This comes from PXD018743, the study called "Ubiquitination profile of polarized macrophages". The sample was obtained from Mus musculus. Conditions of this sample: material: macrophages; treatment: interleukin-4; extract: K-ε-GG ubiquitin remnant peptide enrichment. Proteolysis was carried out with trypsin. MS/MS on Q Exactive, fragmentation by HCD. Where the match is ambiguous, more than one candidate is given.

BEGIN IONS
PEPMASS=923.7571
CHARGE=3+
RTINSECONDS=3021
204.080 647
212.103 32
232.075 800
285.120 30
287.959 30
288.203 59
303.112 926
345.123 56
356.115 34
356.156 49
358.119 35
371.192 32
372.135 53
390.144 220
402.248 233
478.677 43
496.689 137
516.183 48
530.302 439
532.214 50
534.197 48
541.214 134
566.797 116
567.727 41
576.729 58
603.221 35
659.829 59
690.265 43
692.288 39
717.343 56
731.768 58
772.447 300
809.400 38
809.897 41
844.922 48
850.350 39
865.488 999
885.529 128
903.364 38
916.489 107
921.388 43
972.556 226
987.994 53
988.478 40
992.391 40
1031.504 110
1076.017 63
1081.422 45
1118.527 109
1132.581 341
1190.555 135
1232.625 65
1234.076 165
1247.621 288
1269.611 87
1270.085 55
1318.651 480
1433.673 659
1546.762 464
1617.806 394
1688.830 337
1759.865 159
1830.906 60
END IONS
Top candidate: C[+57.0215]AASGSSSSGSAAAALDADC[+57.0215]SLK[+114.0429]QNLR
Certainty: 99%
Error: +1.5 ppm
Share of listed intensity explained: 78%
Bonds covered: 21 of 26
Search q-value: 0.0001
Order taken from the database: C1-A2, G5-S6, G10-S11, L26-R27
Annotated peaks:
* 204.08 = a2
* 232.08 = b2
* 288.20 = y2
* 303.11 = b3
* 371.19 = internal AALD
* 372.14 = b4-H2O
* 390.14 = b4
* 402.25 = y3
* 516.18 = b6-H2O
* 530.30 = y4
* 534.20 = b6
* 566.80 = y8++
* 603.22 = b7-H2O
* 659.83 = y10++
* 717.34 = y11++
* 772.45 = y5
* 809.40 = y13++
* 809.90 = y13++ isotope
* 844.92 = y14++
* 885.53 = y6
* 972.56 = y7
* 987.99 = y18++
* 1031.50 = y19++
* 1081.42 = b13
* 1118.53 = y21++
* 1132.58 = y8
* 1190.56 = y23++
* 1234.08 = y24++
* 1247.62 = y9
* 1269.61 = y25++
* 1318.65 = y10
* 1433.67 = y11
* 1546.76 = y12
* 1617.81 = y13
* 1688.83 = y14
* 1759.87 = y15
* 1830.91 = y16